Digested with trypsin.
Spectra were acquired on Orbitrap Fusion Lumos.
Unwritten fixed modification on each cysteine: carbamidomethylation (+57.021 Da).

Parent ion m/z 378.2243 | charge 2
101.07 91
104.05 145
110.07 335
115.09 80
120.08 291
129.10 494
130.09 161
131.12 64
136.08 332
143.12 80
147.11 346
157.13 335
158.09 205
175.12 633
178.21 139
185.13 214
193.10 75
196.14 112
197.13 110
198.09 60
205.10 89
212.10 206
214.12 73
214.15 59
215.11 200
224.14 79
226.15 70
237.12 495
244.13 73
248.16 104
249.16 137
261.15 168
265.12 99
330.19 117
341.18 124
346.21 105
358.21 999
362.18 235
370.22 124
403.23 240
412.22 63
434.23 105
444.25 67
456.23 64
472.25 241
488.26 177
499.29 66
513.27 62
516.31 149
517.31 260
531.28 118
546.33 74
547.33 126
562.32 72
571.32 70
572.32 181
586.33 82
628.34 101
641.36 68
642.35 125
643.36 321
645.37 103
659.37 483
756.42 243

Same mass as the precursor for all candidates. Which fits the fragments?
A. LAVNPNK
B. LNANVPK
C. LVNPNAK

Candidate A. The b and y ions that match come to 7 for A, 2 for B and 2 for C.

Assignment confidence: near certain, 99%
Annotated peaks: y1 (147.11), y2 (261.15), y3 (358.21), y4 (472.25), y5 (571.32), y6 (642.35), b2 (185.13), y1-H2O (129.10), y1-NH3 (130.09), y2-NH3 (244.13), y3-NH3 (341.18), a2 (157.13)